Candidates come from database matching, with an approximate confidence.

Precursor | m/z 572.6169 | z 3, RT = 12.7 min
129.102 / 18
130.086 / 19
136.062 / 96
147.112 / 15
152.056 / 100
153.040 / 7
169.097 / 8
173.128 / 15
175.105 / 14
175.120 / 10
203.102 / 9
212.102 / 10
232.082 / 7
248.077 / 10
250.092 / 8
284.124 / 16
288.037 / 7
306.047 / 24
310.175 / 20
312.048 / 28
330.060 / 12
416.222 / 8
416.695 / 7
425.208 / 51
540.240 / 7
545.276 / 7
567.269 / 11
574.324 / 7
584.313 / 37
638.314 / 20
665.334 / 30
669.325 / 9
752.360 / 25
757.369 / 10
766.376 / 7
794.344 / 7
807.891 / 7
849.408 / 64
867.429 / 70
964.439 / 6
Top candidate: TTGRPAPADPNAQEYK (prob. 99%)
Modifications: none | Formula: C73H114N22O26 | Calculated mass: 1714.8275 Da | Bond coverage: 11 of 15 | Protein match: beta-glucosidase (CCNA_01162, A0A0H3C5R6) | Organism: Caulobacter vibrioides
Fragment ions:
- 147.112: y1 +K
- 310.175: y2 +Y
- 567.269: y4 +QE
- 638.314: y5 +A
- 752.360: y6 +N
- 849.408: y7 +P
- 425.208: y7++
- 964.439: y8 +D
- 757.369: y14++
- 807.891: y15++ +T
- 203.102: b2 +TT
- 416.222: b4 +GR
- 584.313: b6 +PA
- 867.429: b9 +PAD
- 129.102: y1-H2O
- 130.086: y1-NH3
- 416.695: y7-NH3++
- 175.105: a2
- 169.097: int PA
- 212.102: int PN
- 284.124: int PAD
- 540.240: int PNAQE

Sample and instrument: Sample: Caulobacter vibrioides NA1000. Recorded for this sample: strain: NA1000; material: cells; genotype: wild type; time: exponential phase; medium: PYE; extract: SCX fraction, IMAC phosphopeptide enrichment. Proteolytic enzyme: trypsin. Mass spectrometer: Q Exactive. Fragmentation method: HCD.